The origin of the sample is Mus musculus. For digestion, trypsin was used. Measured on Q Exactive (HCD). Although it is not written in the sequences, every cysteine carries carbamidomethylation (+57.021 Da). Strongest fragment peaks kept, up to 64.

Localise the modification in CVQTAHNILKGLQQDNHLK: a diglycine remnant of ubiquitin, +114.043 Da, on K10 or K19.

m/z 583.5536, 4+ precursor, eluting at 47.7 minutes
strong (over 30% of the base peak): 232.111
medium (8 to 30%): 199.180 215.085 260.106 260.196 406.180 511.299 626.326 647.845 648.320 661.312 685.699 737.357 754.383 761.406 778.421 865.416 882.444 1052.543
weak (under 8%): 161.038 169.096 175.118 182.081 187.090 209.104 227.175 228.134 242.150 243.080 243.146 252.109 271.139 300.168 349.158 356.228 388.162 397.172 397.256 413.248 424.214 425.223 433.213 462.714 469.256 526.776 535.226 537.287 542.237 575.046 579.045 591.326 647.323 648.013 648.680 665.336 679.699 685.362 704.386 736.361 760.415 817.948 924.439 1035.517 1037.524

K10 carries the modification: CVQTAHNILK[+114.0429]GLQQDNHLK. Modification at K10 explains y5 at 626.326, y6 at 754.383 and y9 at 1052.543; modification at K19 does not.

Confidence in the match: 0.99
Interpreted peaks: 260.196 [y2] | 397.256 [y3] | 511.299 [y4] | 626.326 [y5] | 754.383 [y6] | 882.444 [y7] | 1052.543 [y9] | 526.776 [y9++] | 647.845 [y10++] | 704.386 [y11++] | 817.948 [y13++] | 591.326 [y14+++] | 648.680 [y16+++] | 260.106 [b2] | 388.162 [b3] | 349.158 [b6++] | 406.180 [b7++] | 924.439 [b8] | 462.714 [b8++] | 1037.524 [b9] | 736.361 [y6-H2O] | 737.357 [y6-NH3] | 865.416 [y7-NH3] | 433.213 [y7-NH3++] | 1035.517 [y9-NH3] | 542.237 [b5-H2O] | 397.172 [b7-H2O++] | 232.111 [a2] | 579.045 [precursor-H2O++++] | 199.180 [internal IL-CO] | 209.104 [internal AH] | 227.175 [internal IL] | 228.134 [internal VQ] | 242.150 [internal LQ] | 252.109 [internal HN] | 300.168 [internal K[+114.0429]G] | 356.228 [internal LK[+114.0429]] | 413.248 [internal LK[+114.0429]G]